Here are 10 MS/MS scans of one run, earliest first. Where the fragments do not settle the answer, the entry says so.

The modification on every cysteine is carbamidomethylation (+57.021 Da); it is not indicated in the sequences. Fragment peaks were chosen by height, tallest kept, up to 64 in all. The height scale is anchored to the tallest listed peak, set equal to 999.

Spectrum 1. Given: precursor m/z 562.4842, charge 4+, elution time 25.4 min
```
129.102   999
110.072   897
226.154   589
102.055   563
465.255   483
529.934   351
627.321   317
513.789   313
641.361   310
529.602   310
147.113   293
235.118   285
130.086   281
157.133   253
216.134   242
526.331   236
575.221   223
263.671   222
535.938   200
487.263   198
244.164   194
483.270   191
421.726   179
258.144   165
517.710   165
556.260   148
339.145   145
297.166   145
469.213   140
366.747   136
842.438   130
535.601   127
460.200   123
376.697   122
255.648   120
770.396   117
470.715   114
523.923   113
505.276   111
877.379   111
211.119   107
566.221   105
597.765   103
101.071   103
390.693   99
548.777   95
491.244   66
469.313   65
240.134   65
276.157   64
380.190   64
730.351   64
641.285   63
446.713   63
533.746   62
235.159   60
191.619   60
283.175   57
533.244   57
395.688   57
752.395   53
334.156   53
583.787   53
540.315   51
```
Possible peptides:
#1 HPKGEEGSDDDET(+79.97)EN(+0.98)GPKPK 75%
Measured neutral mass: 2245.908 Da
Annotation:
ion	m/z
y1-H2O+	129.102
imm. H	110.072
y2-H2O+	226.154
imm. E	102.055
y6+	641.361
y1+	147.113
b2+	235.118
y1-NH3+	130.086
y5+	526.331
b11-H2O++	575.221
y5++	263.671
y2+	244.164
b10-H2O++	517.710
b9-H2O++	460.200
y7-H2O++	376.697
y7+	770.396
y4+	469.313
y4++	235.159
int PKG	283.175
y7-H2O+	752.395

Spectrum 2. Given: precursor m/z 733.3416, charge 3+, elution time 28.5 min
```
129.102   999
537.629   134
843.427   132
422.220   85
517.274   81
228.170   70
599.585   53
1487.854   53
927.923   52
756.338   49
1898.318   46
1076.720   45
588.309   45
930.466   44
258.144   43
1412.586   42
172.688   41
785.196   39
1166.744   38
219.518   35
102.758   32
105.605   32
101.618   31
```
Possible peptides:
#1 VKQDSES(+79.97)PKSTSPSAAGGQQK at M+1 50%
#2 VKQDSESPKS(+79.97)TSPSAAGGQQK at M+1 15%
#3 VKQDS(+79.97)ESPKSTSPSAAGGQQK at M+1 10%
#4 VKQDSESPKSTS(+79.97)PSAAGGQQK at M+1 5%
These differ only in where the modification sits.
From protein: Zinc finger protein 800 (ZNF800, Q2TB10); Species: Homo sapiens; Measured neutral mass: 2197.003 Da (M+1 peak)
Annotation for the first candidate:
ion	m/z
y1-H2O+	129.102
y9+	843.427
y9++	422.220
y5+	517.274
b2+	228.170
y6+	588.309
y10+	930.466
y2-NH3+	258.144

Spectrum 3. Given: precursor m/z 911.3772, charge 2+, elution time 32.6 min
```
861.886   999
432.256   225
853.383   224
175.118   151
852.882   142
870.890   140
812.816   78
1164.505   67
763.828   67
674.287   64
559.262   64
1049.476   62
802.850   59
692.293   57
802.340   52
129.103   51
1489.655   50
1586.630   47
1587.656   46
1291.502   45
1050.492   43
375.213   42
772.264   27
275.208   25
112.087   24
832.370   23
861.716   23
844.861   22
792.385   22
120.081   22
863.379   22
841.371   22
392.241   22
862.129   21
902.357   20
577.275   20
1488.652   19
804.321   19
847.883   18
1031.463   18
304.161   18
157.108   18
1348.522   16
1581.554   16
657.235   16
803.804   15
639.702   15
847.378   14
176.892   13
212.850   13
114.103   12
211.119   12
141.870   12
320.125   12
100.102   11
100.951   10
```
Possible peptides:
#1 FARS(+79.97)DDEQSSADKER at M+1 99%
Backbone bonds with an ion: 7 of 14; From protein: Aryl hydrocarbon receptor nuclear translocator (ARNT, P27540); Species: Homo sapiens; Measured neutral mass: 1820.740 Da (M+1 peak)
Annotation:
ion	m/z
p-H3PO4++	861.886
y3+	432.256
y1+	175.118
y10+	1164.505
b6-H3PO4+	674.287
b5-H3PO4+	559.262
y9+	1049.476
b12-H3PO4+	1291.502
b3+	375.213
b6+	772.264
imm. R-NH3	112.087
y7+	792.385
imm. F	120.081
p-NH3++	902.357
y9-H2O+	1031.463
y2+	304.161
y1-H2O+	157.108
b5+	657.235

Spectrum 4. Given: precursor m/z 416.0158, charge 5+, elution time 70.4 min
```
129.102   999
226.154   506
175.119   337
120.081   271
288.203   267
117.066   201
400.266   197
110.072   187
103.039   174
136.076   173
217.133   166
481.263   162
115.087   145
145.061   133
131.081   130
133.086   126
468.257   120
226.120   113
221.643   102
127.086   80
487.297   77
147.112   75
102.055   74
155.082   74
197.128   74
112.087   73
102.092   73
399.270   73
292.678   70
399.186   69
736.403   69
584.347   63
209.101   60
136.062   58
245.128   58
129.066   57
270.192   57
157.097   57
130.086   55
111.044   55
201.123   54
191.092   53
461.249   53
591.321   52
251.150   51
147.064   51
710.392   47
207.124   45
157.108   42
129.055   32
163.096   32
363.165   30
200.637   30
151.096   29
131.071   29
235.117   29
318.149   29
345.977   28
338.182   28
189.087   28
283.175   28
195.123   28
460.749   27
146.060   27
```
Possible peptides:
#1 SGPKPFSAPKPQTS(+79.97)PSPKR at M+2 40%
#2 SGPKPFSAPKPQT(+79.97)SPSPKR at M+2 5%
#3 SGPKPFS(+79.97)APKPQTSPSPKR at M+2 5%
These differ only in where the modification sits.
Measured neutral mass: 2075.043 Da (M+2 peak)
Annotation for the first candidate:
ion	m/z
y1+	175.119
imm. F	120.081
a2+	117.066
y3+	400.266
b2+	145.061
y4+	487.297
imm. R-NH3	112.087
y5++	292.678
y5+	584.347
y1-H2O+	157.108
y3++	200.637
int GPK	283.175

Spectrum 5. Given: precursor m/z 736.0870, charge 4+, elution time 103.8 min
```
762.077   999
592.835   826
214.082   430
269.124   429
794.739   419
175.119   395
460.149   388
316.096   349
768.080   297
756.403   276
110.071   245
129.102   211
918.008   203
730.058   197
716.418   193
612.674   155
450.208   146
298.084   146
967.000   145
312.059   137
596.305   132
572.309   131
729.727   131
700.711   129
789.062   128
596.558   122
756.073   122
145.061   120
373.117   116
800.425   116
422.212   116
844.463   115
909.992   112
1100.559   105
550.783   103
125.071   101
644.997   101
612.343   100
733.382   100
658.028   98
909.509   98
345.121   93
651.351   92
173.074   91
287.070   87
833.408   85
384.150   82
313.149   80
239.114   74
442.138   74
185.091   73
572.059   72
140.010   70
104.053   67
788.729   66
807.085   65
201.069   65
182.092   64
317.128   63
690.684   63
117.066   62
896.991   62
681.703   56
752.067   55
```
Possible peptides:
#1 SGS(+79.97)MDPSGAHPSVRQT(+79.97)PSRQPPLPHR at M+2 60%
#2 SGS(+79.97)MDPSGAHPS(+79.97)VRQTPSRQPPLPHR at M+2 20%
These differ only in where the modification sits.
Measured neutral mass: 2940.319 Da (M+2 peak)
Annotation for the first candidate:
ion	m/z
y10++	592.835
b3-H3PO4+	214.082
y21+++	794.739
y1+	175.119
b5-H3PO4+	460.149
imm. H	110.071
y16-H3PO4++	918.008
y6+	716.418
int PSGAH	450.208
y16++	967.000
b3+	312.059
b2+	145.061
y16+++	644.997
y19+++	733.382
b4-H3PO4+	345.121
int PSGA	313.149
imm. M	104.053
y17+++	690.684
a2+	117.066

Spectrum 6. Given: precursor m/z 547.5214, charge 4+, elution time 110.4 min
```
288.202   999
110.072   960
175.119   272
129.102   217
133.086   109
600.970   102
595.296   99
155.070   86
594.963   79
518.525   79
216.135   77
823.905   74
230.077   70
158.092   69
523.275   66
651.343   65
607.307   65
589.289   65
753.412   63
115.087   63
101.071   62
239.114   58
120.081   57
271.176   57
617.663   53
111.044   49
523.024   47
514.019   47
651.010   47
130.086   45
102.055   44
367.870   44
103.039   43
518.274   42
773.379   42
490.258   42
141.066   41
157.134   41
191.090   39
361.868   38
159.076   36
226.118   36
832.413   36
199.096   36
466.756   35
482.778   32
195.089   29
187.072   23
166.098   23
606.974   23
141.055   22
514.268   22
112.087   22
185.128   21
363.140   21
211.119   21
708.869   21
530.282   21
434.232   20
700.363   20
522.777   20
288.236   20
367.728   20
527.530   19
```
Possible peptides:
#1 HTEARPPRRES(+79.97)WISDIR at M+1 75%
#2 HTEARPPRRESWIS(+79.97)DIR at M+1 5%
These differ only in where the modification sits.
From protein: Coronin-7 (CORO7, P57737); Species: Homo sapiens; Measured neutral mass: 2186.056 Da (M+1 peak)
Annotation for the first candidate:
ion	m/z
y2+	288.202
imm. H	110.072
y1+	175.119
b5+	595.296
y1-NH3+	158.092
p-H3PO4++++ iso2	523.275
b10-NH3++	607.307
b2+	239.114
y2-NH3+	271.176
p-H3PO4++++ iso1	523.024
imm. E	102.055
b9+++	367.870
y4+	490.258
y14+++	606.974
imm. R-NH3	112.087
a2+	211.119
p-H3PO4++++	522.777

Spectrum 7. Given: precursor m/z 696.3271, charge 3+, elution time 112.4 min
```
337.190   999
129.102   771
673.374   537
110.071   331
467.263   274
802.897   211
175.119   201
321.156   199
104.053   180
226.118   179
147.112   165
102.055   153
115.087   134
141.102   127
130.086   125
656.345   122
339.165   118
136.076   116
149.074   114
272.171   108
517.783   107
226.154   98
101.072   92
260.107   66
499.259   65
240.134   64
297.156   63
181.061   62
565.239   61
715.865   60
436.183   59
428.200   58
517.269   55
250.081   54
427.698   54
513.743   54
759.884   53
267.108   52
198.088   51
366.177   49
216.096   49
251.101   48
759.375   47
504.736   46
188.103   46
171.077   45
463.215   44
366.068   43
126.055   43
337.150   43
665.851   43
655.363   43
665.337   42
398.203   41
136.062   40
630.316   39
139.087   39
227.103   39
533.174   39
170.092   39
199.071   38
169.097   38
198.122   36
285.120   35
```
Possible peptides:
#1 QSS(+79.97)VSSTASVNLGDPGSTRR at M+1 85%
Backbone bonds with an ion: 7 of 19; From protein: Erbin (ERBIN, Q96RT1); Species: Homo sapiens; Measured neutral mass: 2085.959 Da (M+1 peak)
Annotation:
ion	m/z
y6++	337.190
y6+	673.374
y16++	802.897
y1+	175.119
y6-NH3+	656.345
a1+	101.072
int PGSTR	499.259
y14++	715.865
y15++ iso1	759.884
b2-H2O+	198.088
b2+	216.096
y15++	759.375
a2+	188.103
b3-NH3+	366.068
y6-H2O+	655.363
y13++	665.337
b2-NH3+	199.071
b3-H3PO4+	285.120

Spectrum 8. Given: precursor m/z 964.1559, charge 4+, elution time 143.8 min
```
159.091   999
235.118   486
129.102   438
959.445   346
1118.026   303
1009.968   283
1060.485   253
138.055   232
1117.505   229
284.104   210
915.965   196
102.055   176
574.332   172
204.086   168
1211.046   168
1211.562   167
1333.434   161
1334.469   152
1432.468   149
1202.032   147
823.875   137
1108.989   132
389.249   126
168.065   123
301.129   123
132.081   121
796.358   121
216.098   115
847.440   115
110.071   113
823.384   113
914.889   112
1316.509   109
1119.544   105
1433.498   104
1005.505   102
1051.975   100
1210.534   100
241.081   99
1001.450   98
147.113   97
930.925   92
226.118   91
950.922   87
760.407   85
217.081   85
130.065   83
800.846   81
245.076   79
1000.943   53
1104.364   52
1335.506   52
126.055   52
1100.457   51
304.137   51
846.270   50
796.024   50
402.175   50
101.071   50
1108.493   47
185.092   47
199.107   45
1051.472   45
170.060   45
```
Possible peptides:
#1 HPS(+79.97)WEEEEDGGVWNTTGSQGSASSHNSASWGQGGKK at M+2 95%
Backbone bonds with an ion: 18 of 35; From protein: Trinucleotide repeat-containing gene 6B protein (TNRC6B, Q9UPQ9); Species: Homo sapiens; Measured neutral mass: 3852.594 Da (M+2 peak)
Annotation:
ion	m/z
imm. W	159.091
b2+	235.118
y1-H2O+	129.102
y20++	959.445
y21++	1009.968
y22++	1060.485
y23++	1117.505
imm. E	102.055
y6+	574.332
y24++ iso1	1211.046
b11+	1333.434
y24-NH3++	1202.032
y23-NH3++	1108.989
y4+	389.249
int WN	301.129
int NT	216.098
y8+	847.440
imm. H	110.071
y17++	823.384
y11+	1119.544
y10+	1005.505
y22-NH3++	1051.975
y24++	1210.534
y21-NH3++	1001.450
y1+	147.113
y19++	930.925
y20-NH3++	950.922
y7+	760.407
int ED-CO	217.081
int ED	245.076
y21-H2O++	1000.943
b8+	1104.364
b3-H3PO4+	304.137
b6+	846.270
int WNT	402.175
imm. Q	101.071
y23-H2O++	1108.493
y22-H2O++	1051.472

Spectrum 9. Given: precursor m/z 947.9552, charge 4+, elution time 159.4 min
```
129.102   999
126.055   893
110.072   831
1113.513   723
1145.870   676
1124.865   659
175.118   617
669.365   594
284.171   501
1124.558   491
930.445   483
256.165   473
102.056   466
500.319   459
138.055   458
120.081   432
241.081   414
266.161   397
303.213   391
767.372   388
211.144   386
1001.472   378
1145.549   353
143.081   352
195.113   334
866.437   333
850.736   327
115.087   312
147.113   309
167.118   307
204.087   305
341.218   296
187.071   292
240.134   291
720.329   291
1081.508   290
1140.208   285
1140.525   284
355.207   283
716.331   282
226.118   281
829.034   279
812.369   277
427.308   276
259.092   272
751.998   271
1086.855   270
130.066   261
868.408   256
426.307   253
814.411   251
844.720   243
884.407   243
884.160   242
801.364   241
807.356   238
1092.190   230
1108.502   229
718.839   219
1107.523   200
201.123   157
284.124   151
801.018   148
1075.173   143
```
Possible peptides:
#1 AAIPPPVYEEQDRPRS(+79.97)PTGPSNSFLANM(+15.99)GGTVAHK at M+1 55%
#2 AAIPPPVYEEQDRPRSPTGPS(+79.97)NSFLANM(+15.99)GGTVAHK at M+1 10%
#3 AAIPPPVYEEQDRPRSPT(+79.97)GPSNSFLANM(+15.99)GGTVAHK at M+1 10%
#4 AAIPPPVYEEQDRPRSPTGPSNS(+79.97)FLANM(+15.99)GGTVAHK at M+1 10%
These differ only in where the modification sits.
From protein: Splicing factor 45 (RBM17, Q96I25); Species: Homo sapiens; Measured neutral mass: 3787.792 Da (M+1 peak)
Annotation for the first candidate:
ion	m/z
y1-H2O+	129.102
imm. H	110.072
y30+++	1113.513
y31+++	1145.870
y7+	669.365
y2+	284.171
y9+	930.445
b3+	256.165
imm. E	102.056
imm. F	120.081
y2-H2O+	266.161
y10+	1001.472
b2+	143.081
a2+	115.087
y1+	147.113
y3+	355.207

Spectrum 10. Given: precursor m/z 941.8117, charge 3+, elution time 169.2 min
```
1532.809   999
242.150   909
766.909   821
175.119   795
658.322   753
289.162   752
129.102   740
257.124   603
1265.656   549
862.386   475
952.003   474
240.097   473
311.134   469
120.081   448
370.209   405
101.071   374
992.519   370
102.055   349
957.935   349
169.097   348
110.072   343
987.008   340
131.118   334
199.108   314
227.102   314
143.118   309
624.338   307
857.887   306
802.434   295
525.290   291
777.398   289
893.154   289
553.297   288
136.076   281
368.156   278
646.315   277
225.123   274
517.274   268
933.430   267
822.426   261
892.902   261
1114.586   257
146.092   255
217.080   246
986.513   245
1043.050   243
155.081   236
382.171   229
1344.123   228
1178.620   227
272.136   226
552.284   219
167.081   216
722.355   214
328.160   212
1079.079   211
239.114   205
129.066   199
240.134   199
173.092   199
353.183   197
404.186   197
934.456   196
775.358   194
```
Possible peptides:
#1 LQQQAALS(+79.97)PTTAPAVSSVSKQETIMR at M+1 90%
Backbone bonds with an ion: 10 of 25; From protein: Transcriptional repressor p66-beta (GATAD2B, Q8WXI9); Species: Homo sapiens; Measured neutral mass: 2822.413 Da (M+1 peak)
Annotation:
ion	m/z
y14+	1532.809
b2+	242.150
y14++	766.909
y1+	175.119
y11+	1265.656
y18++	952.003
b3+	370.209
imm. Q	101.071
y8+	992.519
imm. E	102.055
y19-H3PO4++ iso1	987.008
y15++	802.434
y6+	777.398
b2-NH3+	225.123
y19-H3PO4++	986.513
y20-H3PO4++	1043.050
y10+	1178.620
int QQA	328.160
int APA	240.134
b3-NH3+	353.183

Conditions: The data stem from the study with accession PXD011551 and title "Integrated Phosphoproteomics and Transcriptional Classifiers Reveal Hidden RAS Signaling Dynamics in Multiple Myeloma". The sample was sourced from Homo sapiens. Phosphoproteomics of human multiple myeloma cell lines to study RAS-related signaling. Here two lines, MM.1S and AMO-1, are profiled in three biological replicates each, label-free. Experimental condition: health: multiple myeloma; strain: AMO-1; extract: phosphopeptide enrichment (Fe3+-IMAC). Digestion protease: trypsin. Mass spectrometer Q Exactive Plus, fragmentation HCD.